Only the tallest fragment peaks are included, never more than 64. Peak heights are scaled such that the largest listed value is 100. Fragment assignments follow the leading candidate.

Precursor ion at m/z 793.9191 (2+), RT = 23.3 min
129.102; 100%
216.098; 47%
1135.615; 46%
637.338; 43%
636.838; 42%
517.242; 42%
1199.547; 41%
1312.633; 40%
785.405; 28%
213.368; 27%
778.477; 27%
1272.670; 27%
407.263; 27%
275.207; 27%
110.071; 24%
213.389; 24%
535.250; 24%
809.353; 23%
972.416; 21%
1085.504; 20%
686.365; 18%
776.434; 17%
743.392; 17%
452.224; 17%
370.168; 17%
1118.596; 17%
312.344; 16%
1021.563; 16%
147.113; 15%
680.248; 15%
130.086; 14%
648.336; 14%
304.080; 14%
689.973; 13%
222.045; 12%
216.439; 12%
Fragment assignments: y1 at 147.113 | y2 at 275.207 | y6 at 778.477 | y8 at 1021.563 | y9 at 1135.615 | y10 at 1272.670 | y10²⁺ at 636.838 | y11²⁺ at 686.365 | y12²⁺ at 743.392 | b2 at 216.098 | b4 at 452.224 | b7 at 809.353 | b8 at 972.416 | b9 at 1085.504 | b10 at 1199.547 | b11 at 1312.633 | y1-H2O at 129.102 | y1-NH3 at 130.086 | y9-NH3 at 1118.596 | parent-NH3²⁺ at 785.405 | imm H at 110.071 | y10²⁺ 13C at 637.338
Match: TNVHNQDYLNIKK (prob. 99%)
PTMs: none; Share of listed intensity explained: 71%

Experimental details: This one is from Maribacter sp. MAR_2009_72. Recorded for this sample: strain: MAR_2009_72 (DSM 29384); material: cells; medium: HaHa_100V with 0.3 g/L casamino acids; treatment: galactose; dose: 2 g/L; time: harvest at OD600 0.25. The proteins were cleaved with trypsin. The instrument in this experiment was Q Exactive HF; ions were fragmented by HCD.